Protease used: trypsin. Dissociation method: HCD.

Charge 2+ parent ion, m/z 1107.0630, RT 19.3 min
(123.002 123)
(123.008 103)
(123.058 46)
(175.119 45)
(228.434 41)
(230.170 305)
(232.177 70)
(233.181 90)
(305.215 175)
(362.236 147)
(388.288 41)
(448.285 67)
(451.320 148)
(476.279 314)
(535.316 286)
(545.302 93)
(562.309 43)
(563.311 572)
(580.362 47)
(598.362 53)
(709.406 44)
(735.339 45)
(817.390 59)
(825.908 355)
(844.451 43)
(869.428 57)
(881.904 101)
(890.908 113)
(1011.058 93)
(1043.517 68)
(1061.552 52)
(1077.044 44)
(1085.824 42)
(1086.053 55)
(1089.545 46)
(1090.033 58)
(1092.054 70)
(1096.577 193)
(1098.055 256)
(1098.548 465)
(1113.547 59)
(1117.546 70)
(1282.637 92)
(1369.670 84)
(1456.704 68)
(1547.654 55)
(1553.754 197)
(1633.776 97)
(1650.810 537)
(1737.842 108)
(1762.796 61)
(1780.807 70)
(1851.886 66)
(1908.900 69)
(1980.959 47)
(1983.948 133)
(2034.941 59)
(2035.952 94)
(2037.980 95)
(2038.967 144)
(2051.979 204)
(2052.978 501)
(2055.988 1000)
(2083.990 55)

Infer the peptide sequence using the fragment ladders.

Precursor m/z = 1107.0630, charge = 2+, neutral mass = 2212.111 Da.

For the y series, read from the C-terminus and start from water plus a proton (19.018):
y1 451.320: +432.302 = K(+304.21)
y2 580.362: +129.042 = E
y3 709.406: +129.044 = E
y(n) 1096.577: +387.171 = an unresolved gap
y(n) 1282.637: +186.060 = a gap, perhaps W, or A + D, or E + G
y(n) 1369.670: +87.033 = S
y(n) 1456.704: +87.034 = S
y(n) 1553.754: +97.050 = P
y(n) 1650.810: +97.056 = P
y(n) 1737.842: +87.032 = S
y(n) 1851.886: +114.044 = N
From the end of the y ladder to the whole peptide (MH+): 361.23 = G with the terminal +304.21

Reading from the N-terminal end, the b series starts at a proton (1.007):
b1 362.236: +361.229 = G with the terminal +304.21
b2 476.279: +114.043 = N
b3 563.311: +87.032 = S
b(n) 844.451: +281.140 = an unresolved gap
b(n) 1117.546: +273.095 = a gap, perhaps C(+57.02) + L/I, or S + W
b(n) 1762.796: +645.250 = an unresolved gap
Whole peptide (MH+, less water) minus the last b ion: 432.31 = K(+304.21)

Sequence with mass gaps: [+304.2071]-GNSPPSS<186.060><387.171>EEK[+304.2071].

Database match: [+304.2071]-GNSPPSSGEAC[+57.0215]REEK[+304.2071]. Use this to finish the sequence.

The gap of 186.060 is GE, calculated 186.064.
The gap of 387.171 is AC[+57.0215]R, calculated 387.169.
Its calculated mass is 2212.104 Da, and the precursor gives 2212.111.

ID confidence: 0.99
Peak identities: 563.311 = b3 | 1650.810 = y12 | 1098.548 = precursor-NH3(2+) | 825.908 = y12(2+) | 476.279 = b2 | 535.316 = a3 | 1098.055 = precursor-H2O(2+) | 1553.754 = y11 | 1096.577 = y6 | 305.215 = tag ion | 451.320 = y1 | 362.236 = b1 | 1737.842 = y13 | 881.904 = b14(2+) | 545.302 = b3-H2O | 1282.637 = y8 | 1369.670 = y9 | 1117.546 = b9 | 1456.704 = y10 | 448.285 = a2 | 1851.886 = y14 | 1762.796 = b14 | 817.390 = b13(2+) | 869.428 = y13(2+) | 580.362 = y2 | 1089.545 = a9 | 709.406 = y3 | 844.451 = b6